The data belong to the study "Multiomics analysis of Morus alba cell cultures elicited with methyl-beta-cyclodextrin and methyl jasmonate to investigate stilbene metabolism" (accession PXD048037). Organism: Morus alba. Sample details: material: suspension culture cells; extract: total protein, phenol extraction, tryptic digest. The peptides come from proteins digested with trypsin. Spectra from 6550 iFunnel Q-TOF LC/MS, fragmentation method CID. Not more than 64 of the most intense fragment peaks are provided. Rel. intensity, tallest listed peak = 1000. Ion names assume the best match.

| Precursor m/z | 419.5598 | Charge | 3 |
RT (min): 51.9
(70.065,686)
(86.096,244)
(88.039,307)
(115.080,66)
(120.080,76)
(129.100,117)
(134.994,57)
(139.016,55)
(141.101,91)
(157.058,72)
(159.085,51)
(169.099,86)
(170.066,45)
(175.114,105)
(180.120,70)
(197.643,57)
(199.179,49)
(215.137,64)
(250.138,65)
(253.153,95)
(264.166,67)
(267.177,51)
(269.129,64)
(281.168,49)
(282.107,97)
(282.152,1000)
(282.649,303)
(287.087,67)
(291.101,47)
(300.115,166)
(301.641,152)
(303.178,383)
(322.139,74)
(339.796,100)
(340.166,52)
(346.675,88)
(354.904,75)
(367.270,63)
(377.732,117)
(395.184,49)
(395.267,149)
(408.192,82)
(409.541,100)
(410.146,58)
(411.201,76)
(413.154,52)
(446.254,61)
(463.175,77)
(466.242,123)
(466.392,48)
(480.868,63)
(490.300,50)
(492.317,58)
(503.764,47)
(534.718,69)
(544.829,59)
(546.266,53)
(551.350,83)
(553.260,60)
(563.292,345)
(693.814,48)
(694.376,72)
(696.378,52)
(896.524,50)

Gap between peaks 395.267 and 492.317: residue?
The gap comes to 97.050. The residue that fits is proline (P), residue mass 97.053.

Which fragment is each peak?
303.18: y2; 466.24: y3; 563.29: y4; 282.15: y4 2+; 169.10: b2; 395.27: b4; 492.32: b5; 694.38: b7; 546.27: y4-NH3; 141.10: a2; 367.27: a4; 70.07: P immonium; 86.10: L/I immonium; 88.04: D immonium

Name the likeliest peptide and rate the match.
1) APLLPSDPYQR	0.99

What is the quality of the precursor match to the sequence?
The error is +1.2 ppm, given a calculated m/z of 419.5593.

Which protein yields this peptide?
glutathione transferase (L484_002959, W9SAB3, Morus notabilis), residues 104 to 114 (not unique: other genes encoding it, 4).

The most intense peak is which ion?
m/z 282.152 represents y4 2+, namely the last 4 residues (PYQR), charge 2+.